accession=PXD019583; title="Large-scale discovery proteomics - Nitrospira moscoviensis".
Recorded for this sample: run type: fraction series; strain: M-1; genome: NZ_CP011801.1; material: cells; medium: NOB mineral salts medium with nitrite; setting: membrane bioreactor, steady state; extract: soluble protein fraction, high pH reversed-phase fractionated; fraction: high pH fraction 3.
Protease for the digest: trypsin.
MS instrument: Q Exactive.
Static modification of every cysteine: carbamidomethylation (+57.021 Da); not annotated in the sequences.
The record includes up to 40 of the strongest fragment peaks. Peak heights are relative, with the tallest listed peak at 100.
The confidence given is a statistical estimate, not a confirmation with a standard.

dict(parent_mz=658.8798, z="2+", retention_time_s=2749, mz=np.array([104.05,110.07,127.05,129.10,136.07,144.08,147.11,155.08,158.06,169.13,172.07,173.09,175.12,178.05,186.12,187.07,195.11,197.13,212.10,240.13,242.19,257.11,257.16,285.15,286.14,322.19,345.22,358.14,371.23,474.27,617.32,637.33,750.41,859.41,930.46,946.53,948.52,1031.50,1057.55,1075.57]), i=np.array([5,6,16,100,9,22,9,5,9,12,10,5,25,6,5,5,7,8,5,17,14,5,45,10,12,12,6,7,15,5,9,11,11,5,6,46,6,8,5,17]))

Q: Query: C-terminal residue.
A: Arginine, i.e. R.

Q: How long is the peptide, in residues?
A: Length: 11 residues.

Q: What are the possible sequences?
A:
  IKEPVIYEIGR: 0.99

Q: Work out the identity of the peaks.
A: 136.07 -> Y immonium, 175.12 -> y1, 242.19 -> b2, 345.22 -> y3, 371.23 -> b3, 474.27 -> y4, 637.33 -> y5, 750.41 -> y6, 946.53 -> y8, 1075.57 -> y9

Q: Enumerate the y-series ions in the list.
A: y1, y3, y4, y5, y6, y8 and y9.

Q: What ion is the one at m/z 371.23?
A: The peak at m/z 371.23 is assigned to b3, which represents the first 3 residues (IKE), charge 1+.

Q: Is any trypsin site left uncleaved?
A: 1 found, after K2.